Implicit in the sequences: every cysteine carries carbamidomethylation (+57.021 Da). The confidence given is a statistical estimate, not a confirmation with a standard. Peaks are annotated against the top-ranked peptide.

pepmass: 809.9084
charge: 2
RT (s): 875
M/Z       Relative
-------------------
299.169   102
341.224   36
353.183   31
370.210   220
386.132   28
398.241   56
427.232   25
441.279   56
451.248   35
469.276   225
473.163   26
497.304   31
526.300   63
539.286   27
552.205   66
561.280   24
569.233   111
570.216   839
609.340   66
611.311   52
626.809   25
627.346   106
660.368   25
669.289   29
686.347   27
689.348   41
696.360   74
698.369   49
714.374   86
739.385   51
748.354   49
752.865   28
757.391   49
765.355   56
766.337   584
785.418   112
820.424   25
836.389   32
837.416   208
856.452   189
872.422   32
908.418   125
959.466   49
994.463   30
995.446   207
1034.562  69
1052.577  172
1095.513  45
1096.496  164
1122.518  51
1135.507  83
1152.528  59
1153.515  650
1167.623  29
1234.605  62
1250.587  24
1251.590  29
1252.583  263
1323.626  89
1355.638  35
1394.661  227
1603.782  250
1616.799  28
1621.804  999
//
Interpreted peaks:
- b_5, 497.304
- b_6, 660.368
- y_8, 872.422
- y_9, 959.466
- y_10, 1122.518
- y_11, 1250.587
- y_11 iso1, 1251.590
Leading candidate: VAVVQYSGTGQQRPE 30%; else PLRHLACCGGPQPR 20%
Neutral mass: 1617.802 Da

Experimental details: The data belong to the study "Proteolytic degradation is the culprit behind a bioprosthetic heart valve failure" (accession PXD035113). Species of origin: Homo sapiens. The study asks which factors drive structural valve deterioration of bioprosthetic heart valves fixed with ethylene glycol diglycidyl ether (EGDE) instead of glutaraldehyde. Proteomes of EGDE-treated bioprosthetic valves explanted because of structural valve deterioration were compared with native aortic valves excised for calcific aortic valve disease. Leaflet tissue homogenised in T-PER with protease inhibitors, acetone precipitation, urea, DTT/iodoacetamide, trypsin digestion, C18 ZipTip desalting; nanoUHPLC C18 (Bruker Fifteen column), timsTOF Pro DDA-PASEF, positive mode. Peptides were generated by digestion with trypsin.